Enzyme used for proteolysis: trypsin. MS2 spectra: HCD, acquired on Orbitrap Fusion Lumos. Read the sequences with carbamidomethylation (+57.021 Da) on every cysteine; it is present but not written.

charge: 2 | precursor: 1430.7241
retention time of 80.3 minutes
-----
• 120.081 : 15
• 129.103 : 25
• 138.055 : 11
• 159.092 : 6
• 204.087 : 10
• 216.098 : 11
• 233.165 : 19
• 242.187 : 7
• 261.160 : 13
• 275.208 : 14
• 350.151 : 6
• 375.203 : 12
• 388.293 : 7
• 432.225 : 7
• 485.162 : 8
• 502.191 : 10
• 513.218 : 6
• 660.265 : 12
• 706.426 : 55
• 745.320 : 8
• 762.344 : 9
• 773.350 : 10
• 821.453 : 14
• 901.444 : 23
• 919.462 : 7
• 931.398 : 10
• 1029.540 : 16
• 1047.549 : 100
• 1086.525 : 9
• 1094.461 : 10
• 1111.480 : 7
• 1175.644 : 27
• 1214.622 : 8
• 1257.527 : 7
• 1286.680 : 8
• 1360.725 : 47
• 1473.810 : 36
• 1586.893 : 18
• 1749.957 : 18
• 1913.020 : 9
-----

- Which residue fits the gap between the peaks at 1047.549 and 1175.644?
  For a gap of 128.095, the match is lysine (K), with residue mass 128.095.

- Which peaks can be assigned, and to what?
  275.208 y2, 388.293 y3, 706.426 y7, 821.453 y8, 1047.549 y10, 1175.644 y11, 1360.725 y13, 1473.810 y14, 1586.893 y15, 1749.957 y16, 1913.020 y17, 261.160 b2, 375.203 b3, 762.344 b7, 1111.480 b9, 129.103 y1-H2O, 1029.540 y10-H2O, 1286.680 y12-NH3, 745.320 b7-NH3, 931.398 b8-NH3, 1094.461 b9-NH3, 1257.527 b10-NH3, 233.165 a2, 216.098 int NT, 242.187 int LK, 350.151 int WY, 513.218 int WYY, 120.081 imm F, 159.092 imm W

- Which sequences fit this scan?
  #1 FLNTNGDWYYILGQKPEDGGGFLKK	0.99

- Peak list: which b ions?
  b2, b3, b7 and b9.

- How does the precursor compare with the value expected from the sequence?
  Theoretical m/z 1430.7189; mass error +3.7 ppm.